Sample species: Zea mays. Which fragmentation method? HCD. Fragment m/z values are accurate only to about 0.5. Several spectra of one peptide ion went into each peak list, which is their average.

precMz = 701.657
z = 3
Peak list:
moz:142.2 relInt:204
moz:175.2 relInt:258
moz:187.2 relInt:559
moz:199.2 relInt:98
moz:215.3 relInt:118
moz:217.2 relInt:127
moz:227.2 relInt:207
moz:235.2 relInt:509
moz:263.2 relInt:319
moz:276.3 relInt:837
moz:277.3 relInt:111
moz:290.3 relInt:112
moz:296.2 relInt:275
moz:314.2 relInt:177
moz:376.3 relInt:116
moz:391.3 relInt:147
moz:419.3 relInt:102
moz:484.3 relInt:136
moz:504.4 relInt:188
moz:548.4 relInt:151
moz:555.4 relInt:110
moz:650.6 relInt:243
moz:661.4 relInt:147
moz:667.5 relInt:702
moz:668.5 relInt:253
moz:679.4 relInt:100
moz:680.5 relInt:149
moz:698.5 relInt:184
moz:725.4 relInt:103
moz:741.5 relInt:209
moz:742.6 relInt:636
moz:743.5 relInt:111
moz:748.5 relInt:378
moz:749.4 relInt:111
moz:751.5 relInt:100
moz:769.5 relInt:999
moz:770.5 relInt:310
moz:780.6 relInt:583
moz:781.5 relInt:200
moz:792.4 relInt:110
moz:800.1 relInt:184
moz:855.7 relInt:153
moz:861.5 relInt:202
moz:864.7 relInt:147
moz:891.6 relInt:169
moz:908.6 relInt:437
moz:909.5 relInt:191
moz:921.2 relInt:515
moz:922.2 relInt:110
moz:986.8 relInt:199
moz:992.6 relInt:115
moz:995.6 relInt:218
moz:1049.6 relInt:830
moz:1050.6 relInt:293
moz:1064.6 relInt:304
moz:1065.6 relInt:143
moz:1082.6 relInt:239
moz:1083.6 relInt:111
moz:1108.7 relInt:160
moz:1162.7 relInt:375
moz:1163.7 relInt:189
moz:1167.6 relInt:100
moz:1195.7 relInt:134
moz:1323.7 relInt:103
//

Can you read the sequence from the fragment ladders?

A neutral mass of 2101.949 Da follows from the precursor at m/z 701.657 with charge 3+.

y fragments, read from the C-terminus, starting with one water and one proton (19.018):
y1 175.2: +156.2 = R
y2 290.3: +115.1 = D
y3 419.3: +129.0 = E
y4 548.4: +129.1 = E
y5 661.4: +113.0 = L/I
y6 748.5: +87.1 = S
y7 861.5: +113.0 = L/I
y8 992.6: +131.1 = M
y9 1049.6: +57.0 = G
y10 1162.7: +113.1 = L/I
Between the last y ion and the whole peptide (MH+): 940.3 = an open gap

b-ion series, N-terminus onward, starting at 1.007 (a proton):
b2 263.2: +262.2 = tentatively D + F, or D + M(+15.99), or M + M, or V + Y, order unknown
b3 376.3: +113.1 = L/I

Given the precursor mass, the b ion at 376.3 and the y ion at 1162.7 break bonds that are 565.0 apart: an open gap

Sequence with mass gaps: [262.2 Da]L[565.0 Da]LGMLSLEEDR. Mass does not tell L from I, so L stands for either.

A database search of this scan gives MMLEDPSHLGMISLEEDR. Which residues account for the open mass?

Gap 262.2 -> MM (262.081)
Gap 565.0 -> EDPSH (565.213)
Calculated mass 2101.948 Da; observed 2101.949 Da.

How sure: 0.99
Annotation: y1 = 175.2; a2 = 235.2; b2 = 263.2; y2 = 290.3; b3 = 376.3; y3 = 419.3; y4 = 548.4; y11^2 = 650.6; y5 = 661.4; y13^2 = 742.6; y6 = 748.5; y6 M+1 = 749.4; b14-H2O^2 = 769.5; y14^2 = 800.1; y7 = 861.5; y15^2 = 864.7; y16^2 = 921.2; y17^2 = 986.8; y8 = 992.6; y9 = 1049.6; y9 M+1 = 1050.6; y10 = 1162.7; y10 M+1 = 1163.7